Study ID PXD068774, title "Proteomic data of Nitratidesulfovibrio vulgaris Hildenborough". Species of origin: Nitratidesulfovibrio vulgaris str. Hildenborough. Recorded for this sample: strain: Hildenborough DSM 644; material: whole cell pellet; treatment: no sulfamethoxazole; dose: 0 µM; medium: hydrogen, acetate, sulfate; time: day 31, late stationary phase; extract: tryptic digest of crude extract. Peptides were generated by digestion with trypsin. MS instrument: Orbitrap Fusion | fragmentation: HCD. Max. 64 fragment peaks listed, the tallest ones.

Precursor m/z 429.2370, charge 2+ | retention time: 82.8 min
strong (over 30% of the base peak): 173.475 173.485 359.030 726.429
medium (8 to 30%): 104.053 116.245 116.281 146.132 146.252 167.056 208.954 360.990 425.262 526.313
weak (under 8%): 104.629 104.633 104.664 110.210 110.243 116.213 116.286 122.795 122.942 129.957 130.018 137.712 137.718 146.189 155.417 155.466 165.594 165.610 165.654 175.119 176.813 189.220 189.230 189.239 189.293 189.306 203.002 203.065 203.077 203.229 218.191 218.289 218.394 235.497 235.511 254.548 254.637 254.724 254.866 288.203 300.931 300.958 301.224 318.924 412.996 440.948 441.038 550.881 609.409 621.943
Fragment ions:
  175.119 y1 +R
  288.203 y2 +I
  425.262 y3 +H
  526.313 y4 +T
  726.429 y6 +SI
  104.053 Imm-M
Sequences that fit: {"MSITHIR": "medium"}
Neutral mass: 856.459 Da